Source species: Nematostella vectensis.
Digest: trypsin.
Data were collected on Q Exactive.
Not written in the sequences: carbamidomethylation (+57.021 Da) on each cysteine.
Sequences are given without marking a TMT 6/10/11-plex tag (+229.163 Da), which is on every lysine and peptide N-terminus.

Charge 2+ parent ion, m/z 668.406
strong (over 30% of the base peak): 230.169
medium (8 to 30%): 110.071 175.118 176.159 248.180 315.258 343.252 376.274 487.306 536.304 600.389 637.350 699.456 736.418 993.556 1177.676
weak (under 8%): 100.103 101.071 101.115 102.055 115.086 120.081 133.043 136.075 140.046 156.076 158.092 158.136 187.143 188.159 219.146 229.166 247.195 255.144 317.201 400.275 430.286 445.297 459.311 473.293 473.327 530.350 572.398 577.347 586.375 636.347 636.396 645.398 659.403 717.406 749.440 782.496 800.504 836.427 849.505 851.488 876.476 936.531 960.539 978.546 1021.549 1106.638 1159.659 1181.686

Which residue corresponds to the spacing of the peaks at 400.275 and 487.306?
Between the peaks lies a gap of 87.031, matching serine (S), for which the residue mass is 87.032.

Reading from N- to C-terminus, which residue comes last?
The residue is lysine (K).

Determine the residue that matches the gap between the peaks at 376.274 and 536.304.
Spacing 160.030 -> cysteine (C) with carbamidomethylation, residue mass 160.031.

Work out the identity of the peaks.
y1	376.274
y2	536.304
y3	637.350
y4	736.418
y5	849.505
y6	936.531
y7	993.556
b1	343.252
b2	400.275
b3	487.306
b4	600.389
b5	699.456
b6	800.504
b7	960.539
b6-H2O	782.496
a1	315.258
a3	459.311
a4	572.398
precursor-H2O(2+)	659.403
immonium C(cam)	133.043
tag ion	230.169

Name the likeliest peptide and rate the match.
IGSIVTCK (very high)

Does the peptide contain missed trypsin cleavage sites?
None were missed.